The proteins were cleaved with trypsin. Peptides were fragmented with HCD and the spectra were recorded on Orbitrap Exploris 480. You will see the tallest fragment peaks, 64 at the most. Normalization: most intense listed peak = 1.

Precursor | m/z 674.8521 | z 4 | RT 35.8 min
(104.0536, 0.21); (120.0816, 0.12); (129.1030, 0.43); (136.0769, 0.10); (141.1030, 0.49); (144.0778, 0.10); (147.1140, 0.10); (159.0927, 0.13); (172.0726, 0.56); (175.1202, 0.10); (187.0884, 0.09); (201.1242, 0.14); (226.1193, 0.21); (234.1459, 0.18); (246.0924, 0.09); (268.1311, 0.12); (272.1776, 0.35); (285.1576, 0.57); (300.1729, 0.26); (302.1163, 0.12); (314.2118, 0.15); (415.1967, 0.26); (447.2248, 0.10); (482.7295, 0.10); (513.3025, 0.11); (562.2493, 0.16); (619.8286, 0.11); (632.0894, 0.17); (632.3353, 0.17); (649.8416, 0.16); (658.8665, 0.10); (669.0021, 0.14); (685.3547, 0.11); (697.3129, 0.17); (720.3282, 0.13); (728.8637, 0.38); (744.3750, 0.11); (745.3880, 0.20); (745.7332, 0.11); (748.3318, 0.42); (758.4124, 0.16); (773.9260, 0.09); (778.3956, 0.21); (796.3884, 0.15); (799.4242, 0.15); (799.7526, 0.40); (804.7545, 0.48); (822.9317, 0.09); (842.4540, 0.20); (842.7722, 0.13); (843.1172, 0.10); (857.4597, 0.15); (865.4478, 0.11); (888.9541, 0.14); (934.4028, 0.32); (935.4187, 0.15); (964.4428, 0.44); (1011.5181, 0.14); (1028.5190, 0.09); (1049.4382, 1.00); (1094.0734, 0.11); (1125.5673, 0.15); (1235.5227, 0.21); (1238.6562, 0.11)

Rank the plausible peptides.
NGLPQGKFDALVSMLNSKVGNYESK (confidence 99%)

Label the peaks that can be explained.
147.1140 → y1
234.1459 → y2
697.3129 → y6
796.3884 → y7
1011.5181 → y9
1125.5673 → y10
1238.6562 → y11
619.8286 → y11²⁺
685.3547 → y12²⁺
728.8637 → y13²⁺
778.3956 → y14²⁺
1094.0734 → y20²⁺
804.7545 → y22³⁺
632.0894 → y23⁴⁺
172.0726 → b2
285.1576 → b3
842.4540 → b8
1028.5190 → b10
129.1030 → y1-H2O
268.1311 → b3-NH3
144.0778 → a2
104.0536 → imm M
120.0816 → imm F
136.0769 → imm Y
632.3353 → y23⁴⁺ 13C
Looks chimeric with: IWDWWDENGK (2+, m/z 674.81): b2 300.1729, y4 447.2248, y5 562.2493, y6 748.3318, y8 1049.4382, y9 1235.5227